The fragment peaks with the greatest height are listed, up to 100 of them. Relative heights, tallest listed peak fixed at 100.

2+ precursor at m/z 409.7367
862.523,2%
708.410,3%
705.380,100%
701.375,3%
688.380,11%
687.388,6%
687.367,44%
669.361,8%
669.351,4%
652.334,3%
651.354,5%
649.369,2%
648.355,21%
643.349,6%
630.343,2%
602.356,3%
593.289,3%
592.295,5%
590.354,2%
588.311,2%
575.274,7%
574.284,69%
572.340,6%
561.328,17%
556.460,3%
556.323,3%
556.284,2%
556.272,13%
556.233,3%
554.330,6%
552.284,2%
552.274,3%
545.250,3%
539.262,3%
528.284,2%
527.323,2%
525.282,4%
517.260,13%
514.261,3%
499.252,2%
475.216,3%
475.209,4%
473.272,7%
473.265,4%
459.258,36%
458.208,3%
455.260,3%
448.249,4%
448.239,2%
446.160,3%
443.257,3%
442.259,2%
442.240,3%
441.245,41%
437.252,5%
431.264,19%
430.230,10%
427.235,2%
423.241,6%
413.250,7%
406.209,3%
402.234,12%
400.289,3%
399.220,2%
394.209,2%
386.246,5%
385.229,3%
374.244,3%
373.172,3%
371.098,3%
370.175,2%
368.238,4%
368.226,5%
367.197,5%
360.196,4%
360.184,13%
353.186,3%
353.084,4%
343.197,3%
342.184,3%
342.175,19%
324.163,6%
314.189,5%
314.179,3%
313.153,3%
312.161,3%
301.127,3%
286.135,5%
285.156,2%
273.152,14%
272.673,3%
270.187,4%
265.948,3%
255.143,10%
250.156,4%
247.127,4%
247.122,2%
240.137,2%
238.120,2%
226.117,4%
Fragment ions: 247.127 [y2] | 561.328 [y5] | 648.355 [y6] | 705.380 [y7] | 353.186 [y7^2] | 386.246 [b4] | 473.272 [b5] | 572.340 [b6] | 687.367 [b7] | 630.343 [y6-18] | 240.137 [b3-18] | 368.226 [b4-18] | 455.260 [b5-18] | 554.330 [b6-18] | 669.361 [b7-18] | 402.234 [internal-SKSV] | 430.230 [internal-KSVD]
Candidate peptides:
#1 IGSKSVDL (99%)
Modified residues: none; Chemical formula: C35H63N9O13; Theoretical neutral mass: 817.4545 Da; Precursor error: +5.3 ppm; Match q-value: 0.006; Neutral mass: 817.459 Da; Order taken from the database: none

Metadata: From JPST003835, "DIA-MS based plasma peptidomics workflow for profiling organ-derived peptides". Taxon: Mus musculus. Sample conditions: material: plasma; extract: endogenous peptide extract. Keep in mind that nobody digested this sample with a protease before measuring it. These spectra were measured on timsTOF HT.